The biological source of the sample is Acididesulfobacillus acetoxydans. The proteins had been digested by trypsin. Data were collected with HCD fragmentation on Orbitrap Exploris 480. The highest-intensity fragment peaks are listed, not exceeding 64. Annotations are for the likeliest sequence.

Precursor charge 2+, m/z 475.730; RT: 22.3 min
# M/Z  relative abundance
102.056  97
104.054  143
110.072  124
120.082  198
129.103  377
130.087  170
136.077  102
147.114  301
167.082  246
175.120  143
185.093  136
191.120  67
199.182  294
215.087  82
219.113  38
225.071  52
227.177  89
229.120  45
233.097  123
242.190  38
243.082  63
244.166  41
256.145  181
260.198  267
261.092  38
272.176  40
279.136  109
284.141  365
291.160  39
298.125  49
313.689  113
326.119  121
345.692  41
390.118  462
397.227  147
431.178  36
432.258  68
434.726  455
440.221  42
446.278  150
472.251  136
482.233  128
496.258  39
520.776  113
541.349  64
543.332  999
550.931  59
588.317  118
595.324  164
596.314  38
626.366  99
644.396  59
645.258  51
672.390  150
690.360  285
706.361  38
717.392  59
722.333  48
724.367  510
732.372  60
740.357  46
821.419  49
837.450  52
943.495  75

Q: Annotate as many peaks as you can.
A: 147.114 [y1] | 260.198 [y2] | 446.278 [y3] | 543.332 [y4] | 345.692 [y5²⁺] | 821.419 [y6] | 261.092 [b2] | 129.103 [y1-H2O] | 130.087 [y1-NH3] | 242.190 [y2-H2O] | 626.366 [y5-CH4SO] | 313.689 [y5-CH4SO²⁺] | 243.082 [b2-H2O] | 390.118 [b3-H2O] | 102.056 [a1] | 233.097 [a2] | 397.227 [internal PWL] | 431.178 [internal M[Oxidation]PW] | 104.054 [M immonium]

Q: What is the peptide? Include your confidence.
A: EMM[Oxidation]PWLK (prob. 99%)

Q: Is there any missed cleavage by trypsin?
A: No missed sites.

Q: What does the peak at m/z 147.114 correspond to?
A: m/z 147.114 is y1: the last residue (K), charge 1+.

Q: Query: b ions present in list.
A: b2.